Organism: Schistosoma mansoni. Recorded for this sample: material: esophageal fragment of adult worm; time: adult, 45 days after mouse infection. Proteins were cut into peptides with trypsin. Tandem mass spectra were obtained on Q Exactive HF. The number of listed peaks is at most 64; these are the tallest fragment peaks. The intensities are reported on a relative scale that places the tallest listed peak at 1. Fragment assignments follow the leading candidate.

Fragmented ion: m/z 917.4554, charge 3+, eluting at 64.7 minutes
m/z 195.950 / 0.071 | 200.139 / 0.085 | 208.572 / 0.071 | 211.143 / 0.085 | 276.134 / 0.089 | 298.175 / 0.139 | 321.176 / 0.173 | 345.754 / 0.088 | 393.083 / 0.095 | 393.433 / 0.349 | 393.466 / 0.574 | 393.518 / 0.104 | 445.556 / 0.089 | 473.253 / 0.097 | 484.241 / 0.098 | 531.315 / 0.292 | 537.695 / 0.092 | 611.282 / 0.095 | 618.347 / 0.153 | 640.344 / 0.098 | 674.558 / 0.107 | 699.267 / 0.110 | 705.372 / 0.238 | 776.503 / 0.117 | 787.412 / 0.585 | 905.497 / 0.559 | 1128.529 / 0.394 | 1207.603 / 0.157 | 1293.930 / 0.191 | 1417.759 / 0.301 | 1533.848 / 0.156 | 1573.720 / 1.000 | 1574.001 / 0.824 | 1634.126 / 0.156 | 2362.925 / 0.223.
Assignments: 321.176 -> y3 +SSK, 531.315 -> y5 +PL, 618.347 -> y6 +S, 705.372 -> y7 +S, 905.497 -> y9 +SL, 1207.603 -> y12 +SSQ, 1417.759 -> y14 +PI, 298.175 -> internal TPV
Proposed peptide: SGNSNDTPVFQVSPISSQSLSSPLSSK [0.90]
PTMs: none; Calculated mass: 2749.3406 Da; Share of listed intensity explained: 25%; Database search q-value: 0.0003; Source protein: Putative guanine-nucleotide-exchange-factor (A0A3Q0KCF1); Residues: 5-31; Species: Schistosoma mansoni; Precursor neutral mass: 2749.344 Da; Residues whose order the peaks leave open: S1-S13, P14-I15, S16-Q18, S19-L20, P23-L24, S25-K27